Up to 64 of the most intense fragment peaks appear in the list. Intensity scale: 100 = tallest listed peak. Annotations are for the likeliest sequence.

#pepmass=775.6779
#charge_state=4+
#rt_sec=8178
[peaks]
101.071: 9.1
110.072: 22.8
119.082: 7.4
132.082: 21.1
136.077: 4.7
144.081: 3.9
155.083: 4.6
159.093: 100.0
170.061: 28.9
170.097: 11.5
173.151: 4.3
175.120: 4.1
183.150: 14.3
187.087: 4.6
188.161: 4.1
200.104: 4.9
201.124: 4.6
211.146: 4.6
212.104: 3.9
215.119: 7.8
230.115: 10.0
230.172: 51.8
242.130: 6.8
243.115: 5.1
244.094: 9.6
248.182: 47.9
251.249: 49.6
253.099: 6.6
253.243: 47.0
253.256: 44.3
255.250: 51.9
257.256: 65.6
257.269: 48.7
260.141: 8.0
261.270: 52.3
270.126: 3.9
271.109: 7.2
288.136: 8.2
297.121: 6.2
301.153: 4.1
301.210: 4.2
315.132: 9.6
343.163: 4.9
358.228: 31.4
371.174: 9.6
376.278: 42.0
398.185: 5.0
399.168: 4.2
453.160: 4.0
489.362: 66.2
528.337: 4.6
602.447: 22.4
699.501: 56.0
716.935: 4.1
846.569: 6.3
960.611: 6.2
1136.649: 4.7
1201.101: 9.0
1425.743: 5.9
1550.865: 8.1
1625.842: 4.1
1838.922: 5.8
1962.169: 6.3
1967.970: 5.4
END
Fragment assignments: y1 = 376.28; y2 = 489.36; y3 = 602.45; y4 = 699.50; y5 = 846.57; y6 = 960.61; b2 = 288.14; b18++ = 1201.10; b2-H2O = 270.13; b3-H2O = 398.19; b3-NH3 = 399.17; a2 = 260.14; int. ANE-H2O = 297.12; int. TQA = 301.15; int. ANE = 315.13; int. NEV = 343.16; immonium Q = 101.07; immonium Y = 136.08; immonium W = 159.09; tag ion = 230.17
Assignment: WTQANEVFYGK(+229.16)DRDTVNFPILK(+229.16)
ID confidence: 90%
PTMs: a TMT 6/10/11-plex tag on K11 and a TMT 6/10/11-plex tag on K22
Precursor error: +7.4 ppm
Intensity explained: 38%
Backbone bonds with an ion: 7 of 21
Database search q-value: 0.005
Residues the ladder does not order: W1-T2, Q3-V16

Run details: The sample was sourced from Mytilus galloprovincialis. The study tests how two cryoprotectants, dimethyl sulfoxide and ethylene glycol, affect Mediterranean mussel oocytes, either alone with flash freezing or followed by monitored slow freezing, against seawater controls. Oocytes from four females were split into five treatments. The 20 samples were TMT-labelled and pooled, so each run holds a mix of conditions. Recorded for this sample: material: oocytes; multiplexed conditions: seawater control, DMSO 1.5 M, ethylene glycol 1.5 M, each cryoprotectant with flash freezing or monitored slow freezing; fraction: 8. Digestion was done with trypsin. Spectra from LTQ Orbitrap Elite.